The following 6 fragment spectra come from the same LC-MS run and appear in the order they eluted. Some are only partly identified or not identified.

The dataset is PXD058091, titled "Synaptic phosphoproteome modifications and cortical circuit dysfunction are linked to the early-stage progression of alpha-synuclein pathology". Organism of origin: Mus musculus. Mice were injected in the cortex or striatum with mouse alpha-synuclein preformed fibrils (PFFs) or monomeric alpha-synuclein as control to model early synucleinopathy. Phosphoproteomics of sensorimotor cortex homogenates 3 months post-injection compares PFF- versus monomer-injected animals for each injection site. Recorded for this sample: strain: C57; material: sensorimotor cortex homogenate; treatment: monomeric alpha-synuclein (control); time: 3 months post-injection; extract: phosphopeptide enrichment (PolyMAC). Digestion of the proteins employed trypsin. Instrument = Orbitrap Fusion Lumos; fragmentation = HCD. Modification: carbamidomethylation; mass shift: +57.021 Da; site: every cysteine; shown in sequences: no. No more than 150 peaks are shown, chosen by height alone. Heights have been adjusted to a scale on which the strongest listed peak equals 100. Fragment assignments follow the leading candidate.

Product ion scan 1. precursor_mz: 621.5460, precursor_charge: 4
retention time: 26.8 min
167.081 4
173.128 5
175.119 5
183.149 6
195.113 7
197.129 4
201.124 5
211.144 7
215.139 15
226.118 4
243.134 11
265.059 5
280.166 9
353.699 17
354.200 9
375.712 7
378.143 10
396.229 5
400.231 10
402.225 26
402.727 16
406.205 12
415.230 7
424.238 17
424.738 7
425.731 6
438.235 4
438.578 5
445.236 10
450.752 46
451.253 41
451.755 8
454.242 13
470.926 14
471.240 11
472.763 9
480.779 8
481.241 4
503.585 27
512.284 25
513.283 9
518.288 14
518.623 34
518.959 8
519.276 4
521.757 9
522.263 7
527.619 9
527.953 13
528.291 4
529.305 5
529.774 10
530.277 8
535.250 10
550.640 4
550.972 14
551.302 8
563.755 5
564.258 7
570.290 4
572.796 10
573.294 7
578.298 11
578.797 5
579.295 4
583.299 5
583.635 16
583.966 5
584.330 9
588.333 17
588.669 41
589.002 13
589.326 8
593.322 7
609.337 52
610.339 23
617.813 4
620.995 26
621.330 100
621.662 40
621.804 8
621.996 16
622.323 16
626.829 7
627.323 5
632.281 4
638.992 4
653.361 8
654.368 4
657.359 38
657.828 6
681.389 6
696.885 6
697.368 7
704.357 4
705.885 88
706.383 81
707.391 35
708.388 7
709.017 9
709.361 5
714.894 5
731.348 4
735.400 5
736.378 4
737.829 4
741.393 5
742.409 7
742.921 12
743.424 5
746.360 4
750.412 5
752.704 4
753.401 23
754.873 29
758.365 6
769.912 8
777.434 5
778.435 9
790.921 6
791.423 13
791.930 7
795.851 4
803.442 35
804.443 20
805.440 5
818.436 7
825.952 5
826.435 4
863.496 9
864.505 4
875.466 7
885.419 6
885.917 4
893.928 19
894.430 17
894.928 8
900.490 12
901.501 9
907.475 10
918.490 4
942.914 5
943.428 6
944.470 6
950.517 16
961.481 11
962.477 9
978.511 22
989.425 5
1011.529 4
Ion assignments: y1 = 175.119 | y4 = 406.205 | y5 = 535.250 | y16(2+) = 942.914 | b2 = 243.134 | b4 = 471.240 | b9(2+) = 512.284 | y9-98 = 989.425 | y10-98(2+) = 563.755 | y11-98(2+) = 632.281 | y14-98(2+) = 795.851 | y16-98(2+) = 893.928 | b7-18 = 777.434 | b7-17 = 778.435 | a2 = 215.139 | y10-98(2+) isotope = 564.258 | y16-98(2+) isotope = 894.430 | y16-98(2+) 2nd isotope = 894.928
Assignment: LEEVKPVVEVHHQS[+79.9663]EQESSGR
Estimated confidence: 85%
Alternatives: none
Explained intensity: 10%
Observed mass: 2482.155 Da

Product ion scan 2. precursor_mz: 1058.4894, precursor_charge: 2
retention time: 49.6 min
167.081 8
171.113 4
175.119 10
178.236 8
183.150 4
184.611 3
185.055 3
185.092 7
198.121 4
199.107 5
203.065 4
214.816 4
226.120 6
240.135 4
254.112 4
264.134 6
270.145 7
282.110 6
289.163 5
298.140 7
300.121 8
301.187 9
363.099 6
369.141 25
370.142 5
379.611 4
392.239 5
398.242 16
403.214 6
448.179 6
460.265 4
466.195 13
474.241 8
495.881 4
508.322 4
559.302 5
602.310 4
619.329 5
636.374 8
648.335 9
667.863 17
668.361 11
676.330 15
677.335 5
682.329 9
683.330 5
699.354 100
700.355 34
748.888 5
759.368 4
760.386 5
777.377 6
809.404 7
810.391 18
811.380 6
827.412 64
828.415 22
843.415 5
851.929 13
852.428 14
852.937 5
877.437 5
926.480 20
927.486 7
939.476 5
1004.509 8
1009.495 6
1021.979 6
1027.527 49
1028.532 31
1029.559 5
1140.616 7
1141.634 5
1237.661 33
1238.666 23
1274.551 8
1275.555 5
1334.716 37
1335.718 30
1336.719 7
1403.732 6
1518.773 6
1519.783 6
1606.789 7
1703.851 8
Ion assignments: y1 = 175.119 | y2 = 289.163 | y4 = 474.241 | y6 = 699.354 | y7 = 827.412 | y8 = 926.480 | y9 = 1027.527 | y10 = 1140.616 | y11 = 1237.661 | y11(2+) = 619.329 | y12 = 1334.716 | y12(2+) = 667.863 | b2 = 203.065 | y6-17 = 682.329 | y7-17 = 810.391 | y13-98 = 1403.732 | y14-98 = 1518.773 | y16-98(2+) = 851.929 | b2-18 = 185.055 | b3-18 = 298.140 | p-98(2+) = 1009.495 | internal PS-18 = 167.081 | internal PS = 185.092 | internal QP = 226.120 | internal PSD-18 = 282.110 | internal PSD = 300.121 | internal PPITVQ = 636.374 | y12(2+) isotope = 668.361 | y6-17 isotope = 683.330 | y6 isotope = 700.355 | y7 isotope = 828.415 | y16-98(2+) isotope = 852.428 | y16-98(2+) 2nd isotope = 852.937 | y8 isotope = 927.486 | y9 isotope = 1028.532 | y11 isotope = 1238.666 | y12 isotope = 1335.718 | y12 2nd isotope = 1336.719 | y14-98 isotope = 1519.783
Assignment: DSLPSDS[+79.9663]PPITVQPQANNR
Estimated confidence: 90%
Alternatives: DSLPS[+79.9663]DSPPITVQPQANNR, 5%
Explained intensity: 69%
Taxon: Mus musculus
Observed mass: 2114.964 Da

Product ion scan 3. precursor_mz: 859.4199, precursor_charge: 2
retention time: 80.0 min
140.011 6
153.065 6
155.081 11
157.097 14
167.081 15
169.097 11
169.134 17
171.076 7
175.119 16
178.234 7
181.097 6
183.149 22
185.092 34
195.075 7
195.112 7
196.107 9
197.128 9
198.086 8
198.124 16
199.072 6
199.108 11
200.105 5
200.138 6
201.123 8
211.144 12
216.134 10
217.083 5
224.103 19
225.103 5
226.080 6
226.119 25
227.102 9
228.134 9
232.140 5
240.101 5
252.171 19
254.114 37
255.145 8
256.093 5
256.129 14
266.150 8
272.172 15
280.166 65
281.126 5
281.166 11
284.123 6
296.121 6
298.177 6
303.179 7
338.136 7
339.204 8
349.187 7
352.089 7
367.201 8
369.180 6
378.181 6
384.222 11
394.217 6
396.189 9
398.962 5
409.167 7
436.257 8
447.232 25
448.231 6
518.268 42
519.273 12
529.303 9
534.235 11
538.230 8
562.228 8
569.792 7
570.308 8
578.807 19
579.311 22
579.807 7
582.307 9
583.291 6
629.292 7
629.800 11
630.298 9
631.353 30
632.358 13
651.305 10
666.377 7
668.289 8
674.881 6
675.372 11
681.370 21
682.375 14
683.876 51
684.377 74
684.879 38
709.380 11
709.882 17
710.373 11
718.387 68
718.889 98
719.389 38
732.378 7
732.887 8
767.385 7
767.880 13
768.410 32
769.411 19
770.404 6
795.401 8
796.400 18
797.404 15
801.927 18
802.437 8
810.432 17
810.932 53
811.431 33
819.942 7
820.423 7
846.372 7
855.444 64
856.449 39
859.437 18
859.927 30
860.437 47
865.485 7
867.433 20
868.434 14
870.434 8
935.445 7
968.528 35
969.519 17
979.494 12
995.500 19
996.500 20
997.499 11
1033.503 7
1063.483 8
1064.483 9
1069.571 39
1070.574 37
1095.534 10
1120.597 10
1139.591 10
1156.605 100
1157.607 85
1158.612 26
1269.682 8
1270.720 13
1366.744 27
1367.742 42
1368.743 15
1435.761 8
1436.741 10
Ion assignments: y1 = 175.119 | y2 = 232.140 | y3 = 303.179 | y5 = 447.232 | y6 = 518.268 | y7 = 631.353 | y8 = 768.410 | y9 = 855.444 | y10 = 968.528 | y11 = 1069.571 | y12 = 1156.605 | y12(2+) = 578.807 | y13 = 1269.682 | y14 = 1366.744 | y14(2+) = 683.876 | b2 = 185.092 | b3 = 352.089 | b5 = 562.228 | y12-17 = 1139.591 | y15-98 = 1435.761 | y15-98(2+) = 718.387 | b2-18 = 167.081 | b3-98 = 254.114 | a2 = 157.097 | a5 = 534.235 | p-98(2+) = 810.432 | internal PIS-18 = 280.166 | internal PIS = 298.177 | y5 isotope = 448.231 | y6 isotope = 519.273 | y12(2+) isotope = 579.311 | y12(2+) 2nd isotope = 579.807 | y7 isotope = 632.358 | y14(2+) isotope = 684.377 | y14(2+) 2nd isotope = 684.879 | y15-98(2+) isotope = 718.889 | y15-98(2+) 2nd isotope = 719.389 | y8 isotope = 769.411 | y9 isotope = 856.449 | y11 isotope = 1070.574 | y12 isotope = 1157.607 | y12 2nd isotope = 1158.612 | y14 isotope = 1367.742 | y14 2nd isotope = 1368.743
Assignment: SPS[+79.9663]PISTLSHLAGSAGR
Estimated confidence: 99%
Alternatives: none
Explained intensity: 54%
Taxon: Mus musculus
Observed mass: 1716.825 Da

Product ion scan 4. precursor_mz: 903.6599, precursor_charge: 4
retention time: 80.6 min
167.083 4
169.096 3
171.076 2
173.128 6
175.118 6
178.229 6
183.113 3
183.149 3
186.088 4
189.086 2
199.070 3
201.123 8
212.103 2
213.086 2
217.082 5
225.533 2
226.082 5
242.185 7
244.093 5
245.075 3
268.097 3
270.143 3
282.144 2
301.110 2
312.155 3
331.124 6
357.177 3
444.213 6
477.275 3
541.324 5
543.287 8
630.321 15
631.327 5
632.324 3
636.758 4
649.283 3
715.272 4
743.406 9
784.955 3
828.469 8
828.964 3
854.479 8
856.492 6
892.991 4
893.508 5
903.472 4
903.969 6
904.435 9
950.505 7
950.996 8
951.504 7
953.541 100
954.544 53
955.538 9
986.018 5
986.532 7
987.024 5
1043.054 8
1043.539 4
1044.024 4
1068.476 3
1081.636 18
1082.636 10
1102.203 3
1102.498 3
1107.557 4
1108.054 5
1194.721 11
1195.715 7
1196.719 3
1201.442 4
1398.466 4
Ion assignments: y1 = 175.118 | y5 = 543.287 | y6 = 630.321 | y7 = 743.406 | y8 = 856.492 | y9 = 953.541 | y9(2+) = 477.275 | y10 = 1081.636 | y10(2+) = 541.324 | y11 = 1194.721 | y15(2+) = 784.955 | y16(2+) = 828.469 | y17(2+) = 892.991 | y18(2+) = 950.505 | y19(2+) = 986.018 | y20(2+) = 1043.054 | y21(2+) = 1107.557 | b2 = 201.123 | b4 = 444.213 | b2-18 = 183.113 | b3-18 = 312.155 | b10-98 = 1201.442 | b12-98(2+) = 715.272 | a2 = 173.128 | internal PA = 169.096 | internal NA = 186.088 | internal SE-28 = 189.086 | internal SE-18 = 199.070 | internal SE = 217.082 | internal EN-18 = 226.082 | internal LK = 242.185 | internal EN = 244.093 | internal DE = 245.075 | internal SEN = 331.124 | y6 isotope = 631.327 | y16(2+) isotope = 828.964 | y9 isotope = 954.544 | y10 isotope = 1082.636 | y21(2+) isotope = 1108.054 | y11 isotope = 1195.715 | y11 2nd isotope = 1196.719
Assignment: ISENYS[+79.9663]DKS[+79.9663]DVENADESSSSILKPLISPAAER
Estimated confidence: 55%
Alternatives: ISENY[+79.9663]SDKS[+79.9663]DVENADESSSSILKPLISPAAER, 20%; ISENY[+79.9663]S[+79.9663]DKSDVENADESSSSILKPLISPAAER, 20%
Taxon: Mus musculus
Observed mass: 3610.610 Da

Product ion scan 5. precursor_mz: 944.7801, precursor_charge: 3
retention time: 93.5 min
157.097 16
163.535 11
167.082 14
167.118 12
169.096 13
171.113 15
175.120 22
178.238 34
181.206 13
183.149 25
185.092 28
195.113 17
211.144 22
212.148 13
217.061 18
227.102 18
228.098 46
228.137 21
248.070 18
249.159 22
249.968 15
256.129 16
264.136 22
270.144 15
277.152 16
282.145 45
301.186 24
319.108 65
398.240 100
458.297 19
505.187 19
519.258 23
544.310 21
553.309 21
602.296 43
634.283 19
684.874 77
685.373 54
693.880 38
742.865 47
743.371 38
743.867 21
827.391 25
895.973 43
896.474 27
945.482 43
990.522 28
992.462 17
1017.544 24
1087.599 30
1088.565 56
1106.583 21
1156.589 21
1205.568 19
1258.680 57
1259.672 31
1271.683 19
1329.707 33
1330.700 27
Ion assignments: y3 = 301.186 | y4 = 398.240 | y11(2+) = 602.296 | y14(2+) = 742.865 | b2 = 248.070 | b3 = 319.108 | b4 = 505.187 | y9-17 = 992.462 | y11-98(2+) = 553.309 | y14-98(2+) = 693.880 | internal PPS-18 = 264.136 | internal PPS = 282.145 | internal PTSNFS = 634.283 | y14(2+) isotope = 743.371 | y14(2+) 2nd isotope = 743.867
Assignment: SCAWPTSNFSPLPPSPPIMISS[+79.9663]PPGK
Estimated confidence: 50%
Alternatives: SCAWPTSNFSPLPPSPPIMIS[+79.9663]SPPGK, 40%
Taxon: Mus musculus
Observed mass: 2831.318 Da

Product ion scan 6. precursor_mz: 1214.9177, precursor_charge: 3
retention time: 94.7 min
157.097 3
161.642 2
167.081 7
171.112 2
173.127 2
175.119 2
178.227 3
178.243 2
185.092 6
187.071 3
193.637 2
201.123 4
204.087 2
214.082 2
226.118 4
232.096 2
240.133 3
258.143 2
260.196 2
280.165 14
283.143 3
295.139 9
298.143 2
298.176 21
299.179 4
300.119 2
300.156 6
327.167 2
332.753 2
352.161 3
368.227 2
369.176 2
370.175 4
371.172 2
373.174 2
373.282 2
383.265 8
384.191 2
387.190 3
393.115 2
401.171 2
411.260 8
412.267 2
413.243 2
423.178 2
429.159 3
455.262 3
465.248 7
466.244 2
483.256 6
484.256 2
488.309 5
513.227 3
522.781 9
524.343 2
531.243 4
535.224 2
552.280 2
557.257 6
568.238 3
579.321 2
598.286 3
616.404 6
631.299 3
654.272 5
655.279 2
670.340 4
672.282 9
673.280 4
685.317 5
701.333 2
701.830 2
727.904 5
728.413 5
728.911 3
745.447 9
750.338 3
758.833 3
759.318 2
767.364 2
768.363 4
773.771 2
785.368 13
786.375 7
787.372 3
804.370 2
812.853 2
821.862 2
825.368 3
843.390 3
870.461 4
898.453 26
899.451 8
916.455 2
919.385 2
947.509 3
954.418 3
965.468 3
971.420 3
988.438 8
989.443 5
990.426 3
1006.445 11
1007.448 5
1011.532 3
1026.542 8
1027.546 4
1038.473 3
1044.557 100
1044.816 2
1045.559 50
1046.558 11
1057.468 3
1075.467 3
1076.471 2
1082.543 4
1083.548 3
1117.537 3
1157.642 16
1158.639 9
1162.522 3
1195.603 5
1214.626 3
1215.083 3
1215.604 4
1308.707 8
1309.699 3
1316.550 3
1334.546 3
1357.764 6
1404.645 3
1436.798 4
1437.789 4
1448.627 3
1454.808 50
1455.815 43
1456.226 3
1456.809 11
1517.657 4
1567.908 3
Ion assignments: y2 = 260.196 | y3 = 373.282 | y4 = 488.309 | y5 = 616.404 | y6 = 745.447 | y8 = 947.509 | y9 = 1044.557 | y9(2+) = 522.781 | y10 = 1157.642 | y10(2+) = 579.321 | y12 = 1357.764 | y13 = 1454.808 | y13(2+) = 727.904 | y14 = 1567.908 | b2 = 185.092 | b4 = 370.175 | b5 = 483.256 | b7 = 685.317 | b9 = 843.390 | b10 = 1006.445 | y9-18 = 1026.542 | y13-18 = 1436.798 | b2-18 = 167.081 | b3-18 = 295.139 | b4-18 = 352.161 | b5-18 = 465.248 | b6-18 = 552.280 | b8-18 = 768.363 | b9-18 = 825.368 | b10-18 = 988.438 | b11-18 = 1075.467 | b12-18 = 1162.522 | b14-18 = 1334.546 | b15-17 = 1448.627 | a2 = 157.097 | a5 = 455.262 | internal GL = 171.112 | internal LS-28 = 173.127 | internal GE = 187.071 | internal LS = 201.123 | internal PQ = 226.118 | internal EK-18 = 240.133 | internal EK = 258.143 | internal IPS-18 = 280.165 | internal PQG = 283.143 | internal IPS = 298.176 | internal PSD = 300.119 | internal LGE = 300.156 | internal DEK = 373.174 | internal IPSL = 411.260 | internal PSDE = 429.159 | internal PSDEK = 557.257 | internal PQGLSD = 598.286 | internal PSDEKD = 672.282 | internal IPS isotope = 299.179 | internal IPSL isotope = 412.267 | b5 isotope = 484.256 | internal PSDEKD isotope = 673.280 | b10-18 isotope = 989.443 | b10 isotope = 1007.448 | y9-18 isotope = 1027.546 | y9 isotope = 1045.559 | y9 2nd isotope = 1046.558 | b11-18 isotope = 1076.471 | y10 isotope = 1158.639 | y13-18 isotope = 1437.789 | y13 isotope = 1455.815 | y13 2nd isotope = 1456.809
Assignment: SPQGLSDTGYSSDGISGS[+79.9663]LGEIPSLIPSDEKDLLK
Estimated confidence: 30%
Alternatives: SPQGLSDTGYSSDGIS[+79.9663]GSLGEIPSLIPSDEKDLLK, 25%; SPQGLSDTGYSS[+79.9663]DGISGSLGEIPSLIPSDEKDLLK, 20%; SPQGLSDTGYS[+79.9663]SDGISGSLGEIPSLIPSDEKDLLK, 15%
Taxon: Mus musculus
Observed mass: 3641.731 Da